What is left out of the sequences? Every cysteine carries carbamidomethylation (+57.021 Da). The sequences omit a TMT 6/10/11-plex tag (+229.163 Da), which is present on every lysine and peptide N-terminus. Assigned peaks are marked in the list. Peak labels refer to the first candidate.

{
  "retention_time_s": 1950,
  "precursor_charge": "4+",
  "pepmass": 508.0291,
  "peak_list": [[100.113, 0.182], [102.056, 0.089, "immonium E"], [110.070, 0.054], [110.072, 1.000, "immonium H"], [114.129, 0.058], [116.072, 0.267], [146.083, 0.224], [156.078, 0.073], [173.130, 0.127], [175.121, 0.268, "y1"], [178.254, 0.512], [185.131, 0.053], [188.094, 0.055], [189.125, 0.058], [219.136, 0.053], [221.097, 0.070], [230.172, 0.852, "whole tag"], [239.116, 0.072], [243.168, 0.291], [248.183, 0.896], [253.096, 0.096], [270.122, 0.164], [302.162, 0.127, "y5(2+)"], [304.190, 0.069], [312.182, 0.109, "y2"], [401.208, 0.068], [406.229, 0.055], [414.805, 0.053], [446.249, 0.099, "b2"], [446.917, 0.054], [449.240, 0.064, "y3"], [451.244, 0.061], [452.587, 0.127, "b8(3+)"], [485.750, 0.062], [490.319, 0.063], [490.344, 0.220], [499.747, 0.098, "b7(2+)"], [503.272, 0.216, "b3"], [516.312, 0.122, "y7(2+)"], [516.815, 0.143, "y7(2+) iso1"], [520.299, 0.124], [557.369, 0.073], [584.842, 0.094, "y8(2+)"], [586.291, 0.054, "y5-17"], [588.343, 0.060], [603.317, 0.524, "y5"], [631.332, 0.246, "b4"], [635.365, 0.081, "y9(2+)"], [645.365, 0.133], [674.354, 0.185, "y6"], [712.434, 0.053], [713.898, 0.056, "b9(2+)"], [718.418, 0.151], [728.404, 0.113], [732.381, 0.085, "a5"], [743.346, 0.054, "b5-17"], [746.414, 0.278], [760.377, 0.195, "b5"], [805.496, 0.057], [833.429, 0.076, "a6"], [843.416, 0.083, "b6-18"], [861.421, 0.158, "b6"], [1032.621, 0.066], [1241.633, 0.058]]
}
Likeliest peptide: ESGQETHKAPGHHR, probability 0.99
Modified residues: only the fixed ones | Elemental formula: C80[13C]8H139N27[15N]2O26 | Explained intensity: 50% | Backbone bonds with an ion: 11 of 13 | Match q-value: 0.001 | Source protein: Glutamate racemase (murI, B8FVK7) | Neutral mass: 2028.087 Da

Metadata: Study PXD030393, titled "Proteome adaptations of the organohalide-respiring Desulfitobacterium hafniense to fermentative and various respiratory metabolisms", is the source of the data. Source organism: Desulfitobacterium hafniense DCB-2. Conditions of this sample: strain: DCB-2; material: cells; extract: OFF-Gel peptide fraction; fraction: 10. The proteins had been digested by trypsin. Fragmentation: HCD; instrument: Orbitrap Fusion Lumos.